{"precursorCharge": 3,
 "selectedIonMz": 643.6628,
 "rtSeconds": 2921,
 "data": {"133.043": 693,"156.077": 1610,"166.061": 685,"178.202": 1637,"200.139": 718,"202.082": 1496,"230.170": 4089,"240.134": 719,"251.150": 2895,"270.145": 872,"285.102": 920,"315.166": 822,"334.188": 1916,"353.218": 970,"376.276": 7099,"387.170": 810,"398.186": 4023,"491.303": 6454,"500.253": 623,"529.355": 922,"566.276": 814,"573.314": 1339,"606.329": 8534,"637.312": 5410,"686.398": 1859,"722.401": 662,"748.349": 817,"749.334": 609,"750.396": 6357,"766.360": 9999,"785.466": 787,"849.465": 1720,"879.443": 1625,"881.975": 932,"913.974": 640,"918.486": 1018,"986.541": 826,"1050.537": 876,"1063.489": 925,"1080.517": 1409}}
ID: IHM(+15.99)PAALVSNLC(+57.02)DDK(+229.16)
Certainty: very high, 99%
Mods: oxidation on M3, carbamidomethylation on C12 and a TMT 6/10/11-plex tag on K15
Formula: C79[13C]4H138N21[15N]O26S2
Monoisotopic mass: 1927.9699 Da
Cleavages seen: 11 of 14
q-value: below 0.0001
Protein match: Choline dehydrogenase, mitochondrial (Chdh, Q8BJ64)
Protein positions: 90-104
Taxon: Mus musculus
Order not fixed by the main ion series: I1-H2, P4-A5, S9-N10
Identified fragments: [(133.04, "C(cam) immonium"), (202.08, "int SN"), (230.17, "tag ion"), (240.13, "int PAA"), (251.15, "b2"), (285.10, "int HM(+15.99)"), (315.17, "int SNL"), (334.19, "b3-CH4SO"), (353.22, "int PAAL"), (376.28, "y1"), (387.17, "int M(+15.99)PAA"), (398.19, "b3"), (491.30, "y2"), (566.28, "b5"), (573.31, "b11-H2O^2"), (606.33, "y3"), (637.31, "b6"), (686.40, "b7-CH4SO"), (722.40, "a7"), (748.35, "y4-H2O"), (749.33, "y4-NH3"), (750.40, "b7"), (766.36, "y4"), (785.47, "b8-CH4SO"), (849.47, "b8"), (879.44, "y5"), (918.49, "b9-H2O"), (986.54, "b10-CH4SO"), (1050.54, "b10"), (1063.49, "y7-NH3"), (1080.52, "y7")]

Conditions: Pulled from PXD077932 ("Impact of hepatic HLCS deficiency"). The sample originates from Mus musculus. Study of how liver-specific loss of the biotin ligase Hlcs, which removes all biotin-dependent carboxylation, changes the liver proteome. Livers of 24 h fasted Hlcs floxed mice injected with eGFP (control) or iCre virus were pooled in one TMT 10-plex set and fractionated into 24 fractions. Recorded for this sample: run type: fraction series; material: liver; genotype: Hlcs floxed; time: 24 h fasted; tmt mix: eGFP-injected control and iCre-injected Hlcs liver knockout; fraction: 16. Peptides were produced with trypsin as the protease. Recorded with HCD fragmentation (instrument: Orbitrap Fusion Lumos).